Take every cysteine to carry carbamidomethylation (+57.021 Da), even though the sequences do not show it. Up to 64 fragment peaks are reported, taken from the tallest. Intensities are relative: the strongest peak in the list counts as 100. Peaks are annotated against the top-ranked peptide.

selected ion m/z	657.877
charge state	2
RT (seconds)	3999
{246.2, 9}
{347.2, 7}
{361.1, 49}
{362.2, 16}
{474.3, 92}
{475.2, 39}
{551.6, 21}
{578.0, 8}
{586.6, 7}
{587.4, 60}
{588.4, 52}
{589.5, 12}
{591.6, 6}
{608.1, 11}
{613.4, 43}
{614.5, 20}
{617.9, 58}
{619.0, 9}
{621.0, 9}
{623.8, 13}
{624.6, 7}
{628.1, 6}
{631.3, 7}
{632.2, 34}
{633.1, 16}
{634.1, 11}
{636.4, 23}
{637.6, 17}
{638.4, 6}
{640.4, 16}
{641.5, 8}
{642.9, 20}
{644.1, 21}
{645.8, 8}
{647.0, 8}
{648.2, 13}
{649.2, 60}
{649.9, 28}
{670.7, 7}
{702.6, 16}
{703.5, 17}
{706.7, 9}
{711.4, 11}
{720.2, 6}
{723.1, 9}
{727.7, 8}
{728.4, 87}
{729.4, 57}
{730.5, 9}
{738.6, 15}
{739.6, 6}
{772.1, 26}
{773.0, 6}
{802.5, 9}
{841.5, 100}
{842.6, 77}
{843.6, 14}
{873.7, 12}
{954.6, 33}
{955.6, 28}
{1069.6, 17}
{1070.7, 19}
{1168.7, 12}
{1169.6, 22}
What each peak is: [(841.5, "y8"), (474.3, "b4"), (728.4, "y7"), (587.4, "b5"), (649.2, "precursor-18(2+)"), (361.1, "b3"), (613.4, "y6"), (475.2, "b4+i"), (954.6, "y9"), (551.6, "y10(2+)"), (614.5, "y6+i"), (1069.6, "b10"), (362.2, "b3+i"), (1168.7, "b11"), (711.4, "y7-17"), (608.1, "y11(2+)"), (246.2, "y2")]
Possible peptides:
1) [Carbamyl]-GLFIIDPNGVVK (90%)
Modified residues: carbamylation on the N-terminus; Intensity explained: 46%; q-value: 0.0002

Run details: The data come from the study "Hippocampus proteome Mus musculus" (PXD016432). The sample was sourced from Mus musculus. Proteins were cut into peptides with trypsin. MS2 spectra: CID, acquired on Orbitrap Fusion ETD. The fragment scans are low resolution (about ±0.5 m/z).